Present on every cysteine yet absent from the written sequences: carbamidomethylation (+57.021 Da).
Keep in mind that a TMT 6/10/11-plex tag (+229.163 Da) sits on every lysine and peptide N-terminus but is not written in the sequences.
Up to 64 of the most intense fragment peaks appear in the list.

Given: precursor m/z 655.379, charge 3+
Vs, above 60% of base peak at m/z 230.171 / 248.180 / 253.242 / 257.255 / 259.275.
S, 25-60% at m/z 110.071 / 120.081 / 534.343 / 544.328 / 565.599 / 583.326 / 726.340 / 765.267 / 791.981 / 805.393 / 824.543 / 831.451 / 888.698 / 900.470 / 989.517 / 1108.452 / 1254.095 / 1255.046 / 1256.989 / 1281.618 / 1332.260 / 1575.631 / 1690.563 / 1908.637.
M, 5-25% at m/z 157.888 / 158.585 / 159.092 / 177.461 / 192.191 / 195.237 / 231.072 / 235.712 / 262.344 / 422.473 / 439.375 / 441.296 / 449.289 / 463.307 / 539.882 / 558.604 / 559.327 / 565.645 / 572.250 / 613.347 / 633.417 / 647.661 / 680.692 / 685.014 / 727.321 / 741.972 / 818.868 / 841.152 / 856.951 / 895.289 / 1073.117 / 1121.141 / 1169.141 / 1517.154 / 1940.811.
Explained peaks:
463.307	y2
534.343	y3
633.417	y4
544.328	b3
831.451	b5
989.517	b7
900.470	b6-H2O
159.092	immonium W
230.171	intact tag
Candidate peptides: {"QSVWTSAISAAVASK": 0.90}
Modifications: only the fixed ones
Calculated mass: 1963.1144 Da
Explained intensity: 17%
Bonds covered: 6 of 14
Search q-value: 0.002
Taxon: Mytilus galloprovincialis
Precursor neutral mass: 1963.115 Da

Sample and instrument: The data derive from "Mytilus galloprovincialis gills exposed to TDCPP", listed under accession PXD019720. The analysed material came from Mytilus galloprovincialis. Conditions of this sample: run type: fraction series; material: gills; mixed conditions: control, solvent control (acetone) and TDCPP 10 µg/L at 7 and 28 days; extract: high pH reversed-phase peptide fraction; fraction: fraction 8. Digestion enzyme: trypsin. MS used: LTQ Orbitrap Elite.